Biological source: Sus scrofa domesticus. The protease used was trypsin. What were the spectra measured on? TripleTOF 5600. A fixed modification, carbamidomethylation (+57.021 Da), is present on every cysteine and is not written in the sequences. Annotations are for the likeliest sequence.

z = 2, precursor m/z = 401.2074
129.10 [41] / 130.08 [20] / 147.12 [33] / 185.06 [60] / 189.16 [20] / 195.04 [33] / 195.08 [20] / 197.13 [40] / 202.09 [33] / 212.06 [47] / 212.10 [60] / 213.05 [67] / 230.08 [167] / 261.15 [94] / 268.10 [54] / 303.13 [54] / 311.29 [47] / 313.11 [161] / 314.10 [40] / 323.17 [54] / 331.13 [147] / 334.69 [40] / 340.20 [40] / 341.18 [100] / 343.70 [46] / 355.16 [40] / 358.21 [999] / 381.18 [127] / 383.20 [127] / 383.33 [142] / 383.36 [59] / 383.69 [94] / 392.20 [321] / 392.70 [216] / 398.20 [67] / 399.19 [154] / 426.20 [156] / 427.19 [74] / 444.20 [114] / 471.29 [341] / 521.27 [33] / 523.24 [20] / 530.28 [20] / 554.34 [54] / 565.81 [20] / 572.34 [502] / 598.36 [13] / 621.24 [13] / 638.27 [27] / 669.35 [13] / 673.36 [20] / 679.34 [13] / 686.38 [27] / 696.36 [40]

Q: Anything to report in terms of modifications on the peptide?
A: None.

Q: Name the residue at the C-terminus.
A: Lysine [K].

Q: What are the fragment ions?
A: y1 = 147.12, y2 = 261.15, y3 = 358.21, y4 = 471.29, y5 = 572.34, y6 = 686.38, y6++ = 343.70, b2 = 230.08, b3 = 331.13, b4 = 444.20, y1-H2O = 129.10, y3-H2O = 340.20, y3-NH3 = 341.18, y5-H2O = 554.34, y6-NH3 = 669.35, y6-H2O++ = 334.69, b2-H2O = 212.06, b2-NH3 = 213.05, b3-H2O = 313.11, b3-NH3 = 314.10, b4-H2O = 426.20, b4-NH3 = 427.19, b6-NH3 = 638.27, a3 = 303.13, parent-H2O++ = 392.20, parent-NH3++ = 392.70, int. PN = 212.10

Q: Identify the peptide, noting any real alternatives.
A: DNTIPNK (99%)

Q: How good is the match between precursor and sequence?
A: We calculate m/z 401.2087, so the error is -3.2 ppm.

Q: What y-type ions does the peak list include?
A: y1, y2, y3, y4, y5 and y6.

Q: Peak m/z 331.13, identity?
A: m/z: 331.13 | Ion: b3 | Description: the first 3 residues (DNT), charge 1+

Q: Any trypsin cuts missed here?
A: Zero.